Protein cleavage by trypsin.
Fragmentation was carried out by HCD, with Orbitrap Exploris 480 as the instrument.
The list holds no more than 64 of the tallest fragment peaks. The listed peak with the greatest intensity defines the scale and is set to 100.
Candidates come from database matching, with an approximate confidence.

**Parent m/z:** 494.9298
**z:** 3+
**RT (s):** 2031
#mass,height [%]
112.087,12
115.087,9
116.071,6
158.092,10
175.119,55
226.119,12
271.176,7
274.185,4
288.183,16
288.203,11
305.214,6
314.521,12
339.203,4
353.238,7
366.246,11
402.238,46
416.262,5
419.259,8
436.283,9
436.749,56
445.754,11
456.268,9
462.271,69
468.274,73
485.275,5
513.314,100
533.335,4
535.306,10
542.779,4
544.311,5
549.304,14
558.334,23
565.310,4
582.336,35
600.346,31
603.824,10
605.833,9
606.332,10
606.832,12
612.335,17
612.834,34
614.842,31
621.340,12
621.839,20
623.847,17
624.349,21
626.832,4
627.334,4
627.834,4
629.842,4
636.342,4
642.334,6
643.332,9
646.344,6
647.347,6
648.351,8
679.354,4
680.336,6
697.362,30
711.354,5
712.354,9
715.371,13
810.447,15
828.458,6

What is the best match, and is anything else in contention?
[TMTpro]-NRLDS[Phospho]PQIR
Confidence in the match: 0.99

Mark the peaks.
112.087	R-NH3 immonium
158.092	y1-NH3
175.119	y1
226.119	int PQ
271.176	y2-NH3
288.183	b2++
288.203	y2
305.214	intact tag
339.203	int PQI
402.238	b4++
416.262	y3
419.259	b1
436.749	b5-H3PO4++
462.271	precursor-H3PO4+++
485.275	b6-H3PO4++
513.314	y4
549.304	b7-H3PO4++
558.334	b2-NH3
582.336	y5-H3PO4
697.362	y6-H3PO4
810.447	y7-H3PO4

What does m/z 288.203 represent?
The peak at m/z 288.203 belongs to y2, i.e. the last 2 residues (IR), charge 1+.